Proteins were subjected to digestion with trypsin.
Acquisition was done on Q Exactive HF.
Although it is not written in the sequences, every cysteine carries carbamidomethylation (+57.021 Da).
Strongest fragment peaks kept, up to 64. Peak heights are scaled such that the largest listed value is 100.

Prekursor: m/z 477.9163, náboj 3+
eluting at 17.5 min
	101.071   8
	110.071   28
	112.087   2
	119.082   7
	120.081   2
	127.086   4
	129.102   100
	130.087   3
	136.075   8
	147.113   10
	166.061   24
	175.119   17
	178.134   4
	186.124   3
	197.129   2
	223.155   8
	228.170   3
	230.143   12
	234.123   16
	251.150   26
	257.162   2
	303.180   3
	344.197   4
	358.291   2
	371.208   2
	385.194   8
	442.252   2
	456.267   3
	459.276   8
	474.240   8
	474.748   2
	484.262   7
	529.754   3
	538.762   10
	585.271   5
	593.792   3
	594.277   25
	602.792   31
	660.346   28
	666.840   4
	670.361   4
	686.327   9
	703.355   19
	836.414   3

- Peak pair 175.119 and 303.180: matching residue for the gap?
  Here the gap is 128.061, a match for glutamine (Q) with its residue mass of 128.059.

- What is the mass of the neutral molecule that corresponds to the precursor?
  1430.727 Da = 3 × (m/z − 1.00728).

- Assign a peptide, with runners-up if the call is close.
  VKQEMELDRQR (very strong, 99%)

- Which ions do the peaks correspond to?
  [(175.119, "y1"), (303.180, "y2"), (459.276, "y3"), (230.143, "y3++"), (344.197, "y5++"), (474.240, "y7++"), (538.762, "y8++"), (602.792, "y9++"), (666.840, "y10++"), (228.170, "b2"), (442.252, "y3-NH3"), (670.361, "y5-NH3"), (529.754, "y8-H2O++"), (593.792, "y9-H2O++"), (594.277, "y9-NH3++"), (101.071, "Imm-Q"), (112.087, "Imm-R-NH3")]

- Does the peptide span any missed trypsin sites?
  Cleavage did not occur after K2 and R9; the total is 2.

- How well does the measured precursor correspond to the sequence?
  Theoretical m/z = 477.9173, thus error = -2.0 ppm.

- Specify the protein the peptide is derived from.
  RRM domain-containing protein (DPMN_046168, A0A9D4D5G6), residues 332 to 342 (shared; other genes: 1).

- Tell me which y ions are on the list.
  y1, y2, y3, y5, y7, y8, y9 and y10.